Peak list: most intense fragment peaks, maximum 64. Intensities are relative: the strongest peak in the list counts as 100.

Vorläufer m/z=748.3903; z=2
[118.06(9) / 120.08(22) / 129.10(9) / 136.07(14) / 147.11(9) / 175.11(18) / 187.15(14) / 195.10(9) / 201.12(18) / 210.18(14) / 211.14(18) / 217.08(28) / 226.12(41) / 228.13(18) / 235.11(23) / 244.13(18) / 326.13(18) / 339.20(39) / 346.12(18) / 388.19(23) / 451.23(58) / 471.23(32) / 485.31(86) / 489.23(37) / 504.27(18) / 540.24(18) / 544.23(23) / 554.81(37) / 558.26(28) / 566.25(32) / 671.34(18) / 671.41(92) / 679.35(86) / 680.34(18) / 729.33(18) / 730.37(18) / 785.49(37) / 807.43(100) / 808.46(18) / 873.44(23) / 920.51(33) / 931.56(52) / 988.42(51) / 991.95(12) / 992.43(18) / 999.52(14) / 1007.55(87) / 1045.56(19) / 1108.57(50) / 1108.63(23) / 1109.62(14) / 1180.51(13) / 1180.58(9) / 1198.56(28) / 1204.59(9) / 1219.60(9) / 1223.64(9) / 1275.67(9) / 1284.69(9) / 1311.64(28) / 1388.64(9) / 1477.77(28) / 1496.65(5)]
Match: (-17.03)-QYLTSLKLDFER
Posterior probability: 99%
Elemental formula: C69H106N16O21
Calculated monoisotopic mass: 1494.7718 Da
Mass error: -3.9 ppm
Ions assigned: immonium F = 120.08, immonium Y = 136.07, b3 = 388.19, y3 = 451.23, b4-H2O = 471.23, b4 = 489.23, y8++ = 504.27, y9++ = 554.81, b5-H2O = 558.26, y4 = 566.25, b6-H2O = 671.34, y5 = 679.35, y6 = 807.43, y7 = 920.51, y8 = 1007.55, b9 = 1045.56

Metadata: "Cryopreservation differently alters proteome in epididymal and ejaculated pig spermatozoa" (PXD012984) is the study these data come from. Sample species: Sus scrofa domesticus. Sample details: material: spermatozoa. Protease used: trypsin. Acquired on TripleTOF 5600.